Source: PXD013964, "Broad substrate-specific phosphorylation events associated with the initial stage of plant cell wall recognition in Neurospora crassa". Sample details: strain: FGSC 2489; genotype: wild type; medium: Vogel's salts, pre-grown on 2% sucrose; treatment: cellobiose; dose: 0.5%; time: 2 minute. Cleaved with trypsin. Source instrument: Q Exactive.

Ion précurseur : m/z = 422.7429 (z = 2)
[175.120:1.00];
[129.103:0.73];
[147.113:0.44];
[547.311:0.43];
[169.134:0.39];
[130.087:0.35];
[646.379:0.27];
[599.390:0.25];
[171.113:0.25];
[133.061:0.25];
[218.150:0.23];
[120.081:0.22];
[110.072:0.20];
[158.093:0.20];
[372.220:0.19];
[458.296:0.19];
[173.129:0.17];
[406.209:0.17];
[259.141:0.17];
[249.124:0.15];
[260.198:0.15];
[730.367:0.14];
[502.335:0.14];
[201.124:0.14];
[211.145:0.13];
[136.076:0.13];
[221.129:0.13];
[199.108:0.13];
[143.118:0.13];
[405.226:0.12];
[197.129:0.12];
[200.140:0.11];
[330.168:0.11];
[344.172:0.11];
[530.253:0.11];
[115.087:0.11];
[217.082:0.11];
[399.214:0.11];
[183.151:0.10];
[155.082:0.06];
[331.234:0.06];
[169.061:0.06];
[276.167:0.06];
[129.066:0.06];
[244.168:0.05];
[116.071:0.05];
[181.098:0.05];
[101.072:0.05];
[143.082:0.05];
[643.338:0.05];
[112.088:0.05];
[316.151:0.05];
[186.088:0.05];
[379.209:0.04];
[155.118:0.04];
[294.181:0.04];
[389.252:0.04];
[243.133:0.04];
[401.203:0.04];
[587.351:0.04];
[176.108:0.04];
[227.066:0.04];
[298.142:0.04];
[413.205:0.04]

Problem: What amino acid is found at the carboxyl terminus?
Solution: That is lysine (K).

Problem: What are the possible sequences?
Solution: TPVSELAK (very high)

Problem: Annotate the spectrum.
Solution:
y1+ 147.113
y2+ 218.150
y3+ 331.234
y5+ 547.311
y6+ 646.379
y7++ 372.220
b2+ 199.108
y1-H2O+ 129.103
y1-NH3+ 130.087
y2-H2O+ 200.140
y2-NH3+ 201.124
b2-H2O+ 181.098
a2+ 171.113
int(VSE-H2O) 298.142
int(VSE) 316.151
int(SEL) 330.168
int(SELA) 401.203
int(PVSE) 413.205

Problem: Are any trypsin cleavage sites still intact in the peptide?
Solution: None.

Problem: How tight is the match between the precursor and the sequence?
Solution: The deviation from the calculated m/z of 422.7424 is +1.3 ppm.

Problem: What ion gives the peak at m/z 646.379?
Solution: You are looking at y6+ at m/z 646.379, which corresponds to the last 6 residues (VSELAK), charge 1+.